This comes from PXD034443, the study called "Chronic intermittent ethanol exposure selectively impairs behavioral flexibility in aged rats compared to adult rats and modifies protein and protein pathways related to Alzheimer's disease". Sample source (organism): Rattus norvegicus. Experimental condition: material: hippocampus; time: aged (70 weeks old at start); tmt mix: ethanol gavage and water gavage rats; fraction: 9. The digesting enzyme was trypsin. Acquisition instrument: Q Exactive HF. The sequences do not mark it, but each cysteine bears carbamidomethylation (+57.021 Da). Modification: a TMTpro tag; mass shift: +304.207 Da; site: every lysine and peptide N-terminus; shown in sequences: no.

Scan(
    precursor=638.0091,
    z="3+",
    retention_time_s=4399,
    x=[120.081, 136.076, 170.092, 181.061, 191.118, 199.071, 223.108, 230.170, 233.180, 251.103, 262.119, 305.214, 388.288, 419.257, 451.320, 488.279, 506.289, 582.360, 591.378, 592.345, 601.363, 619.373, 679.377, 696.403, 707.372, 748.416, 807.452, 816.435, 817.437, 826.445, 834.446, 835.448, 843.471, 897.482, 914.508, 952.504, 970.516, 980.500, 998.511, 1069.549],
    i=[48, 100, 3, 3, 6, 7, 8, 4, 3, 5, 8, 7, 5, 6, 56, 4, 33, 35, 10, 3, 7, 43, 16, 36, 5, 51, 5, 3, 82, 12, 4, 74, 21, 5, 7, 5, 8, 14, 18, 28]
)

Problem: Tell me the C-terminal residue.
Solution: That is lysine (K).

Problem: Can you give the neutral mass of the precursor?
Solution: Mass (neutral) 1911.005 Da, computed as (m/z − 1.00728) × 3.

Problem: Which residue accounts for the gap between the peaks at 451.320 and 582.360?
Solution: Gap 131.040: methionine (M), residue mass 131.040.

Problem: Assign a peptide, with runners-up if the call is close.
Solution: NSLESYAFNMK [99%]

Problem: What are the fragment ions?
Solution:
  120.08 imm F
  136.08 imm Y
  223.11 int. SY-CO
  251.10 int. SY
  262.12 int. FN
  305.21 intact tag
  419.26 b1
  451.32 y1
  488.28 b2-H2O
  506.29 b2
  582.36 y2
  591.38 a3
  601.36 b3-H2O
  619.37 b3
  679.38 y3-NH3
  696.40 y3
  748.42 b4
  807.45 a5
  817.44 b5-H2O
  826.45 y4-NH3
  835.45 b5
  843.47 y4
  897.48 y5-NH3
  914.51 y5
  970.52 a6
  980.50 b6-H2O
  998.51 b6
  1069.55 b7

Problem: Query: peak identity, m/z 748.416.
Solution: The peak at m/z 748.416 comes from b4, that is, the first 4 residues (NSLE), charge 1+.

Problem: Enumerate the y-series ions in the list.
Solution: y1, y2, y3, y4 and y5.

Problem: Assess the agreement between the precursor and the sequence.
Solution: Against the calculated m/z of 638.0092, the error is -0.1 ppm.